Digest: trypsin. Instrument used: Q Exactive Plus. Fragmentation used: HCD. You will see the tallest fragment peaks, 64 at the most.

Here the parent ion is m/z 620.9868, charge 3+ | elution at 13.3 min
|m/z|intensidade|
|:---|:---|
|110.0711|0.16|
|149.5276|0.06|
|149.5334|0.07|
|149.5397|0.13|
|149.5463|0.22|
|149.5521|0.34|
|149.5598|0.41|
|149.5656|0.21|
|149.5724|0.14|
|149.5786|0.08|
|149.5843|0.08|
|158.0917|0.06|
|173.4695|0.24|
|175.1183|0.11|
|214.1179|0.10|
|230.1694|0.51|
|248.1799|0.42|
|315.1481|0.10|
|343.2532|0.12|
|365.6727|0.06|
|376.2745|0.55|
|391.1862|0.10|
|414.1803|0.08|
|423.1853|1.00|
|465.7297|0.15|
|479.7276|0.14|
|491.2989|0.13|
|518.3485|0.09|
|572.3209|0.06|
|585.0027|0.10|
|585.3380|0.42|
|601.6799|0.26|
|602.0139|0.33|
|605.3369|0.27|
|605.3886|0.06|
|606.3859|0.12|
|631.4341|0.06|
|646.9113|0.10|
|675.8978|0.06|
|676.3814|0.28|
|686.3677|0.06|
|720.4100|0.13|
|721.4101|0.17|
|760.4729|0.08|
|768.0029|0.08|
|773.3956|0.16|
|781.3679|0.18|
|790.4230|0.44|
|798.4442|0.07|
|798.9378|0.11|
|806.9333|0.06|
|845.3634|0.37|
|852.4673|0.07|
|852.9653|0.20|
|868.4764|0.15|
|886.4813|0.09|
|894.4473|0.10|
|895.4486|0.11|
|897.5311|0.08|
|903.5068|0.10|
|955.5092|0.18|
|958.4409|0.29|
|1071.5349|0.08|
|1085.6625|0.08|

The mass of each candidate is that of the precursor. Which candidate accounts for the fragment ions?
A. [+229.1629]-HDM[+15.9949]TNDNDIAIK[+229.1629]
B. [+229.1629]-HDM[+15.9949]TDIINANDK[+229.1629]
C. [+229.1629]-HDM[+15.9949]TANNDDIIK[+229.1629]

Answer: B, [+229.1629]-HDM[+15.9949]TDIINANDK[+229.1629]. The counts of b and y ions that match are 3 for A, 12 for B and 3 for C.

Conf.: 99%
Annotation:
* 376.2745 = y1
* 491.2989 = y2
* 676.3814 = y4
* 790.4230 = y5
* 903.5068 = y6
* 315.1481 = b3^2+
* 365.6727 = b4^2+
* 845.3634 = b5
* 423.1853 = b5^2+
* 958.4409 = b6
* 479.7276 = b6^2+
* 1071.5349 = b7
* 773.3956 = y5-17
* 886.4813 = y6-17
* 781.3679 = b5-64
* 414.1803 = b5-18^2+
* 894.4473 = b6-64
* 110.0711 = imm(H)
* 230.1694 = cleaved tag
* 895.4486 = b6-64 isotope
Apparently also in the isolation window: [+229.1629]-LHEIAAK[+229.1629] (2+, m/z 620.39): y3 518.3485, y4 631.4341, y5 760.4729, y6 897.5311